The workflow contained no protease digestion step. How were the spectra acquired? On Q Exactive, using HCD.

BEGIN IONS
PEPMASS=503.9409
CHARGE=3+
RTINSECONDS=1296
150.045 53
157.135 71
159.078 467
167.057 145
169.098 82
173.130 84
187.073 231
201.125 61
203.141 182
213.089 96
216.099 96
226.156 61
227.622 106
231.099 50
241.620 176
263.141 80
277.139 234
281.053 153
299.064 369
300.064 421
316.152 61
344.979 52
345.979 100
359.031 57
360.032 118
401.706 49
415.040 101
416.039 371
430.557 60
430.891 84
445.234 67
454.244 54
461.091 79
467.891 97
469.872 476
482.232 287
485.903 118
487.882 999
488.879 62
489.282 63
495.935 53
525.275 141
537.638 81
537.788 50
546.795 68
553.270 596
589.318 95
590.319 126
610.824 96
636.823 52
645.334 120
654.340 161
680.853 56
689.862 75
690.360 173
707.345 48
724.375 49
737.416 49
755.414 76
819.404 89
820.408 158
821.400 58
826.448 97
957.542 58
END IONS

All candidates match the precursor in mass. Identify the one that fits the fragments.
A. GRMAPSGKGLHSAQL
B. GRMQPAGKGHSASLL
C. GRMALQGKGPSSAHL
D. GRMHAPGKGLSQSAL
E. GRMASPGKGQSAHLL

Choice D, GRMHAPGKGLSQSAL. Matches among the b and y ions: 2 for A, 2 for B, 1 for C, 11 for D and 1 for E.

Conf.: 0.99
Labelled peaks: 203.141 y2, 241.620 b4^2, 277.139 b5^2, 482.232 b4, 525.275 a5, 537.788 b11-H2O^2, 546.795 b11^2, 553.270 b5, 610.824 b12^2, 645.334 b13-H2O^2, 654.340 b13^2, 680.853 b14-H2O^2, 689.862 b14^2, 707.345 b7, 957.542 y10